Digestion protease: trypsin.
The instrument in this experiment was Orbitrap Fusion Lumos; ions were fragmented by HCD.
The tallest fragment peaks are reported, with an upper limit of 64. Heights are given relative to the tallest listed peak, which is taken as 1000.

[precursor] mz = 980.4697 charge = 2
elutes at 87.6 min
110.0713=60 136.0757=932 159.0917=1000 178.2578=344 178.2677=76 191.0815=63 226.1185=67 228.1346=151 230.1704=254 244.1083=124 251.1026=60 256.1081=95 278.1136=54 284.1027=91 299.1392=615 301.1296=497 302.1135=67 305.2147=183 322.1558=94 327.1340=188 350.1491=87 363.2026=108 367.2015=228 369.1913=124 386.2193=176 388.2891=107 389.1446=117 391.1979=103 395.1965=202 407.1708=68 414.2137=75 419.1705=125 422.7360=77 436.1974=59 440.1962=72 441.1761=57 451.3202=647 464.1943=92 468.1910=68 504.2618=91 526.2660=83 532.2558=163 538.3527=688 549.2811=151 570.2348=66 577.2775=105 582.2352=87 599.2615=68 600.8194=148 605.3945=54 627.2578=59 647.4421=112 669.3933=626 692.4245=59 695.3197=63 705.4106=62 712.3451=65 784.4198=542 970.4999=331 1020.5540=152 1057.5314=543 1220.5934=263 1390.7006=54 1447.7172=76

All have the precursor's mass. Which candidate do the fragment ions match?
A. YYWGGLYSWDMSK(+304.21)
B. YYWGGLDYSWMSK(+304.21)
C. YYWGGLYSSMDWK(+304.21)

The answer is A, YYWGGLYSWDMSK(+304.21). A count of matched b and y ions gives 12 for A, 9 for B and 9 for C.

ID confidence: 0.99
Fragment ions: y(1) 451.32; y(2) 538.35; y(3) 669.39; y(4) 784.42; y(5) 970.50; y(6) 1057.53; y(7) 1220.59; y(9) 1390.70; y(10) 1447.72; b(2) 327.13; b(4) 570.23; b(5) 627.26; a(2) 299.14; a(5) 599.26; internal-GGL 228.13; internal-WG 244.11; internal-YS 251.10; internal-WGG 301.13; internal-WD 302.11; internal-YW-CO 322.16; internal-YW 350.15; internal-SWD 389.14; internal-GGLY 391.20; internal-YWG 407.17; internal-WGGL 414.21; internal-YWGG 464.19; immonium Y 136.08; immonium W 159.09; whole tag 305.21